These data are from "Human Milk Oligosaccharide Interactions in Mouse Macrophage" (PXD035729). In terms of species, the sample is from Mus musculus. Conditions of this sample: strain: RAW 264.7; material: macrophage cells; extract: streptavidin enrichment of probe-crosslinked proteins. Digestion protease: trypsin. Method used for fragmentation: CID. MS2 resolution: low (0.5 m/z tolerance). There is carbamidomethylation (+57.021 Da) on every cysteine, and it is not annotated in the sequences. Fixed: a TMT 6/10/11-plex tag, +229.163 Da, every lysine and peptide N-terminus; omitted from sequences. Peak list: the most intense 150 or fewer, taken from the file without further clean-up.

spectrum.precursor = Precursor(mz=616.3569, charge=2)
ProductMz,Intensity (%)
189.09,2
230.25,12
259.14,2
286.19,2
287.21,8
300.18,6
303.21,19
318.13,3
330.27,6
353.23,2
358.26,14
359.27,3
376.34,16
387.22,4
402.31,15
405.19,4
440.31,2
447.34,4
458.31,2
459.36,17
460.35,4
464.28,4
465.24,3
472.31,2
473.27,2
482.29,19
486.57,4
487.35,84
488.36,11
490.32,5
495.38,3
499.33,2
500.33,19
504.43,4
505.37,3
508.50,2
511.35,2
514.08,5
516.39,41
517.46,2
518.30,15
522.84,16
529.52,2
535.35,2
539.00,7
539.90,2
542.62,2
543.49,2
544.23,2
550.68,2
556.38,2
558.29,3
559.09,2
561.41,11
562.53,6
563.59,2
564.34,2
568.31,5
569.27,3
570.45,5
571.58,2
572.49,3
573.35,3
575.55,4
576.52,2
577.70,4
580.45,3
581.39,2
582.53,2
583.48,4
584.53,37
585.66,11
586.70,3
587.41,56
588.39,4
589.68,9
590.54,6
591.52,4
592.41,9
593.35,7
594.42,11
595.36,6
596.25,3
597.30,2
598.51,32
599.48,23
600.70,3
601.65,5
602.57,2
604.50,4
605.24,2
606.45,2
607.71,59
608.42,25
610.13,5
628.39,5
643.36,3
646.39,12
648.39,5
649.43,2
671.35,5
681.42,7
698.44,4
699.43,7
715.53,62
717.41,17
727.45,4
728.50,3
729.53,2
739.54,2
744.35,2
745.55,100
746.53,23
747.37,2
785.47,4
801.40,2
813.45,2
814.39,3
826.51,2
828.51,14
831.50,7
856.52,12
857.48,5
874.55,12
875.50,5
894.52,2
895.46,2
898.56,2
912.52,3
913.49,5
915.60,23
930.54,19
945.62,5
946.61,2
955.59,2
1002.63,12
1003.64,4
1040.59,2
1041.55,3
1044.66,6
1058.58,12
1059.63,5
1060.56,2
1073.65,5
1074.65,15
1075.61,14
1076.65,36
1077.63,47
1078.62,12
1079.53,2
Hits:
1. GAEPSGGAK - firm
Modifications: only the fixed ones
Molecular formula: C47[13C]8H92N12[15N]2O17
Monoisotopic mass: 1230.6974 Da
Precursor error: +1.5 ppm
Bond coverage: 8 of 8
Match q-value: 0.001
Protein: Trimeric intracellular cation channel type B (Tmem38b, Q9DAV9)
Taxon: Mus musculus
Measured neutral mass: 1230.699 Da
Annotated peaks: 287.21 b1+, 330.27 a2+, 358.26 b2+, 376.34 y1+, 447.34 y2+, 459.36 a3+, 487.35 b3+, 488.36 b3+ M+1, 504.43 y3+, 561.41 y4+, 562.53 y4+ M+1, 584.53 b4+, 585.66 b4+ M+1, 607.71 prec-H2O++, 648.39 y5+, 649.43 y5+ M+1, 671.35 b5+, 745.55 y6+, 746.53 y6+ M+1, 785.47 b7+, 828.51 a8+, 856.52 b8+, 874.55 y7+, 875.50 y7+ M+1, 945.62 y8+, 946.61 y8+ M+1